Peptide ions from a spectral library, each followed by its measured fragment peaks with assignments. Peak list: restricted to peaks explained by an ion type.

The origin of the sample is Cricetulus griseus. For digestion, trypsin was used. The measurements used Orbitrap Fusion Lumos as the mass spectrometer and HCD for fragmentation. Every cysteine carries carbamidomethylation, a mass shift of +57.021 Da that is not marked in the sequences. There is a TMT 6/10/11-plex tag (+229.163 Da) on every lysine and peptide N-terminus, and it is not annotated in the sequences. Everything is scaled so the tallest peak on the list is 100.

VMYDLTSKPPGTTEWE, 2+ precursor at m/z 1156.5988
159.092  2.66 [imm. W]
230.170  100.00 [cleaved tag]
252.134  2.80 [internal PPG]
301.244  17.26 [a1]
329.239  26.29 [b1]
334.140  2.76 [y2]
410.138  2.46 [internal MYD]
432.284  2.70 [a2]
445.297  2.52 [internal SK]
454.229  2.55 [internal PPGTT]
455.318  2.42 [internal KP]
460.279  18.27 [b2]
486.220  3.45 [internal PGTTE]
583.273  6.12 [internal PPGTTE]
595.347  3.31 [a3]
623.343  7.29 [b3]
659.430  2.87 [internal LTSK]
698.900  13.05 [b8++]
738.369  39.75 [b4]
819.353  6.98 [y7]
851.453  9.95 [b5]
898.393  6.23 [y8-H2O]
916.405  41.46 [y8]
934.492  3.82 [b6-H2O]
952.501  12.16 [b6]
990.033  3.15 [b14++]
1021.520  3.87 [b7-H2O]
1039.533  4.34 [b7]
1368.796  4.34 [a8]
1378.781  2.34 [b8-H2O]
1396.788  4.68 [b8]
Est. probability: 99%